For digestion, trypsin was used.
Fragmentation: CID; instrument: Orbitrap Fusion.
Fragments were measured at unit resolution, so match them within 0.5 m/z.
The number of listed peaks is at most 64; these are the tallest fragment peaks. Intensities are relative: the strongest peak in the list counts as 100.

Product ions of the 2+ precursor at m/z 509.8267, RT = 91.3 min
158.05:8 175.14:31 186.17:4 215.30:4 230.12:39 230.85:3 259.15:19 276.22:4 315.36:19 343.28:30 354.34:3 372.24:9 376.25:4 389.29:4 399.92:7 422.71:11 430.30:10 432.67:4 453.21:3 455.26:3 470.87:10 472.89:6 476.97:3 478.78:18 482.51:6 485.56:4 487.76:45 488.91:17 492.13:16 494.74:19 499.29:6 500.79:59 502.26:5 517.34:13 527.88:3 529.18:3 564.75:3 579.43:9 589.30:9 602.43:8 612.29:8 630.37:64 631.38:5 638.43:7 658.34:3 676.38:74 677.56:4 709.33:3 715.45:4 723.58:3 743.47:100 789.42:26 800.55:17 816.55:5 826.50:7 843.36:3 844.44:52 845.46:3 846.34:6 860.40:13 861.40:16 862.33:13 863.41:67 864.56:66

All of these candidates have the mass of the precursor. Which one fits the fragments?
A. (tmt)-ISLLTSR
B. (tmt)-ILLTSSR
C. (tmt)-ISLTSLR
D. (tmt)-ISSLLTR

The answer is (tmt)-ISSLLTR, option D.

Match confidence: 99%
Assigned peaks:
y1-NH3 158.05
y1 175.14
y2-NH3 259.15
y2 276.22
a1 315.36
b1 343.28
y3-NH3 372.24
y3 389.29
b2 430.30
b3-H2O 499.29
parent-H2O^2+ 500.79
y4 502.26
b3 517.34
y5 589.30
a4 602.43
b4 630.37
b4 13C 631.38
y6-H2O 658.34
y6 676.38
y6 13C 677.56
a5 715.45
b5 743.47
a6 816.55
b6-H2O 826.50
b6 844.44
b6 13C 845.46